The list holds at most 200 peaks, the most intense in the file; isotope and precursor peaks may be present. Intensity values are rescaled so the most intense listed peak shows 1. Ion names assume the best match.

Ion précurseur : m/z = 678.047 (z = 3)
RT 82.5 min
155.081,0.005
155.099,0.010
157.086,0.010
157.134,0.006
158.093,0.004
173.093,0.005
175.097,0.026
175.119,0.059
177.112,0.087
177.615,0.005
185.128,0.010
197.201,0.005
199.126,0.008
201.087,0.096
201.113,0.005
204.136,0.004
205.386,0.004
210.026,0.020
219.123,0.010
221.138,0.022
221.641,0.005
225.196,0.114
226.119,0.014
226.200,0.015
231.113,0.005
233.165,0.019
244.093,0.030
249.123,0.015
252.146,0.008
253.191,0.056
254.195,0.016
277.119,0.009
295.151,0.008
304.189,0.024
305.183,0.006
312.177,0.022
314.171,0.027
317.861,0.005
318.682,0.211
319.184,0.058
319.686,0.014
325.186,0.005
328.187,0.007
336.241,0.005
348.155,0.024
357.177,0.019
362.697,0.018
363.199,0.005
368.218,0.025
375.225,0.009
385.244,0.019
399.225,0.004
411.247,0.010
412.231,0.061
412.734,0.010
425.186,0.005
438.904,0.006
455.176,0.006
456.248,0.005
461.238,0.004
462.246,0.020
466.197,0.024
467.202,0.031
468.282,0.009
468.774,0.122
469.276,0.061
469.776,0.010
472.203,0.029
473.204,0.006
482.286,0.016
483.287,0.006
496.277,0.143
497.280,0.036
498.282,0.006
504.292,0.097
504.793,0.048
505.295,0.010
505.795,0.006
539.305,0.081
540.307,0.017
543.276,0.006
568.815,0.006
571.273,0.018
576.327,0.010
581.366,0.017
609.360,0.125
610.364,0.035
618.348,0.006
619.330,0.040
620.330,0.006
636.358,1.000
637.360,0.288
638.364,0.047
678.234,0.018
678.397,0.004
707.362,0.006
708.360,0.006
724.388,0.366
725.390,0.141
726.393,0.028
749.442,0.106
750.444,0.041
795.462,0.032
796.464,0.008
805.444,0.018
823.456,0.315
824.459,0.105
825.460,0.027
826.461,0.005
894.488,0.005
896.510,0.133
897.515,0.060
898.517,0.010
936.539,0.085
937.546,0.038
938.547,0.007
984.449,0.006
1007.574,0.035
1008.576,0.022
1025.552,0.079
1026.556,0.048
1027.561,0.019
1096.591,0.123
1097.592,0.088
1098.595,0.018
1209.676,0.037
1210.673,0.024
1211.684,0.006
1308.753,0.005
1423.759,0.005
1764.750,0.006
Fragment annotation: 175.12 -> y1, 312.18 -> y2, 411.25 -> y3, 482.29 -> y4, 539.31 -> y5, 636.36 -> y6, 318.68 -> y6++, 749.44 -> y7, 375.23 -> y7++, 896.51 -> y8, 1025.55 -> y9, 1096.59 -> y10, 1209.68 -> y11, 1308.75 -> y12, 1423.76 -> y13, 253.19 -> b2, 368.22 -> b3, 496.28 -> b4, 609.36 -> b5, 724.39 -> b6, 823.46 -> b7, 936.54 -> b8, 1007.57 -> b9, 158.09 -> y1-NH3, 295.15 -> y2-NH3, 619.33 -> y6-NH3, 707.36 -> b6-NH3, 805.44 -> b7-H2O, 225.20 -> a2, 468.28 -> a4, 581.37 -> a5, 795.46 -> a7, 155.08 -> PG internal, 157.13 -> IA-CO internal, 173.09 -> AE-CO internal, 185.13 -> IA internal, 201.09 -> AE internal, 226.12 -> PGA internal, 244.09 -> DQ internal, 249.12 -> EF-CO internal, 277.12 -> EF internal, 314.17 -> IAE internal, 325.19 -> PGAV internal, 328.19 -> IDV internal, 348.16 -> AEF internal, 357.18 -> LDQ internal, 399.23 -> DVIA internal, 456.25 -> QIDV internal, 461.24 -> IAEF internal, 462.25 -> PGAVH internal, 472.20 -> DQID internal, 226.20 -> a2 isotope, 254.20 -> b2 isotope, 319.18 -> y6++ isotope, 319.69 -> y6++ 2nd isotope, 473.20 -> DQID internal isotope, 483.29 -> y4 isotope, 497.28 -> b4 isotope, 498.28 -> b4 2nd isotope, 540.31 -> y5 isotope, 610.36 -> b5 isotope, 620.33 -> y6-NH3 isotope, 637.36 -> y6 isotope, 638.36 -> y6 2nd isotope, 708.36 -> b6-NH3 isotope, 725.39 -> b6 isotope, 726.39 -> b6 2nd isotope, 750.44 -> y7 isotope, 796.46 -> a7 isotope, 824.46 -> b7 isotope, 825.46 -> b7 2nd isotope, 826.46 -> b7 3rd isotope, 897.52 -> y8 isotope, 898.52 -> y8 2nd isotope, 937.55 -> b8 isotope, 938.55 -> b8 2nd isotope, 1008.58 -> b9 isotope, 1026.56 -> y9 isotope, 1027.56 -> y9 2nd isotope, 1097.59 -> y10 isotope, 1098.60 -> y10 2nd isotope, 1210.67 -> y11 isotope, 1211.68 -> y11 2nd isotope
Best hit: [+26.0157]-ILDQIDVIAEFIPGAVHR 0.90
Mods: an acetaldehyde adduct on the N-terminus | Explained intensity: 84% | Bond coverage: 16 of 17 | Protein match: Slr0848 protein (slr0848, Q55436) | Protein positions: 57-74 | Protein's organism: Synechocystis sp. | Observed mass: 2031.119 Da | Order not fixed by the main ion series: I1-L2

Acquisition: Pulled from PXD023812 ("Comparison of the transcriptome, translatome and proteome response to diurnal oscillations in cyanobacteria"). Taxon: Synechocystis sp. PCC 6803 substr. GT-I. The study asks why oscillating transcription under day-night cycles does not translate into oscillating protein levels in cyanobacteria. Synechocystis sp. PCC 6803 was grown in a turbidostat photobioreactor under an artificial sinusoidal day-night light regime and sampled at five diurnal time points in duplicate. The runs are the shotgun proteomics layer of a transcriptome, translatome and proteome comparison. Recorded for this sample: strain: PCC 6803 substrain GT-I; material: cells; medium: BG-11; setting: turbidostat photobioreactor, artificial day-night light regime, 7% CO2. The digest was prepared with trypsin. Instrument: Q Exactive HF, HCD.